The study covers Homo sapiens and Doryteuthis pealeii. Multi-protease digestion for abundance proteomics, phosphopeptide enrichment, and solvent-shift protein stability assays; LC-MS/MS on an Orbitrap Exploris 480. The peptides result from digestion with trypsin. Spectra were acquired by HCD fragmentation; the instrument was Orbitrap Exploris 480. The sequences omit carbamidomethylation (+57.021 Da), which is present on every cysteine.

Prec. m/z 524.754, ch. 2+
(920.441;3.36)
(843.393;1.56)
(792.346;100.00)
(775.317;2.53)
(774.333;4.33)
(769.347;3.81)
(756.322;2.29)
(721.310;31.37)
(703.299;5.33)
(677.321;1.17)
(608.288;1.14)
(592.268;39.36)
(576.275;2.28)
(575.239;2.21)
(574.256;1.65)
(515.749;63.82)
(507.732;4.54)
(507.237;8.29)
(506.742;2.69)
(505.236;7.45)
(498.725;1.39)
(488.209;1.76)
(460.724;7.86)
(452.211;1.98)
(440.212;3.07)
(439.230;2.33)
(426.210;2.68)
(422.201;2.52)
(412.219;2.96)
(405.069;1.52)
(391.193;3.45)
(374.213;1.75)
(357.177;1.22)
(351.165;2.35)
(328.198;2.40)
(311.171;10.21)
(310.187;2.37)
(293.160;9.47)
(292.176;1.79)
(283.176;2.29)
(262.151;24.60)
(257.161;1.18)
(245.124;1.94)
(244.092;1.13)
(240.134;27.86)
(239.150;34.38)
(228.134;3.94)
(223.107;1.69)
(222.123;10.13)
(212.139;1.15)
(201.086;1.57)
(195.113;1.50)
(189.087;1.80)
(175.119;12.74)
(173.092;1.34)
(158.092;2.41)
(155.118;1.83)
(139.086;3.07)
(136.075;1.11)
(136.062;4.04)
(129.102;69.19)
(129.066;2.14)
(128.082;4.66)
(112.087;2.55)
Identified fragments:
112.087 → imm R-NH3
158.092 → y1-NH3
173.092 → internal AE-CO
175.119 → y1
201.086 → internal AE
239.150 → b2-H2O
240.134 → b2-NH3
244.092 → internal NE
245.124 → y2-NH3
257.161 → b2
262.151 → y2
310.187 → b3-H2O
311.171 → b3-NH3
328.198 → b3
391.193 → y3
439.230 → b4-H2O
440.212 → b4-NH3
452.211 → y8-NH3++
460.724 → y8++
488.209 → y4-NH3
505.236 → y4
515.749 → parent-H2O++
574.256 → y5-H2O
575.239 → y5-NH3
592.268 → y5
703.299 → y6-H2O
721.310 → y6
769.347 → b7-H2O
774.333 → y7-H2O
775.317 → y7-NH3
792.346 → y7
920.441 → y8
Putative IDs:
1. QKAESNESR (99%)
PTMs: none; Calculated mass: 1047.4945 Da; Backbone bonds with an ion: 8 of 8; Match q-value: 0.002; Protein match: Synaptosomal-associated protein (Q8T3S4); Location: 190-198; Precursor neutral mass: 1047.493 Da; Cleavage: one end was not made by the enzyme; Residues whose order the peaks leave open: none